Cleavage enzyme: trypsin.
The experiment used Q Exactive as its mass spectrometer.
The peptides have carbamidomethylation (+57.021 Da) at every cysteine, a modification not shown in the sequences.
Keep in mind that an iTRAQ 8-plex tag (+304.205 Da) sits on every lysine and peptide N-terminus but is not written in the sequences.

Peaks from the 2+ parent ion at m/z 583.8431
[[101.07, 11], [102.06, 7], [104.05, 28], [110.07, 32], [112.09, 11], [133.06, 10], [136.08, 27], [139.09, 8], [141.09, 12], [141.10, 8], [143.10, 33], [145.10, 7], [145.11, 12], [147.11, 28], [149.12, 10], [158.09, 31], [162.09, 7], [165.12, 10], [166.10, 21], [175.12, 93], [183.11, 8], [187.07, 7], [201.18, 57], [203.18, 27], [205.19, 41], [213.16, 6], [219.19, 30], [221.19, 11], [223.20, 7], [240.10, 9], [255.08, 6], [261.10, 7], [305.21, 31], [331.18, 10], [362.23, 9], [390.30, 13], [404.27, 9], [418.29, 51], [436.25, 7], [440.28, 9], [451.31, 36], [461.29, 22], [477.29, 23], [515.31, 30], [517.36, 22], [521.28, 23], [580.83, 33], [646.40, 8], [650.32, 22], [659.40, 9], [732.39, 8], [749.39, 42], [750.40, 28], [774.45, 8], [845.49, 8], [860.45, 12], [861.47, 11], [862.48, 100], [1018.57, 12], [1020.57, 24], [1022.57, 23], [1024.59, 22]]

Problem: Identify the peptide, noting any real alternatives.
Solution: LVEQAFR
Confidence in the match: confident

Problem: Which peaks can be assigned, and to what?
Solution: 175.12 [y(1)], 418.29 [b(1)], 749.39 [y(6)], 305.21 [whole tag], 158.09 [y(1)-NH3], 521.28 [y(4)], 517.36 [b(2)], 650.32 [y(5)], 390.30 [a(1)], 101.07 [Q immonium], 112.09 [R-NH3 immonium], 774.45 [b(4)], 646.40 [b(3)], 845.49 [b(5)], 102.06 [E immonium]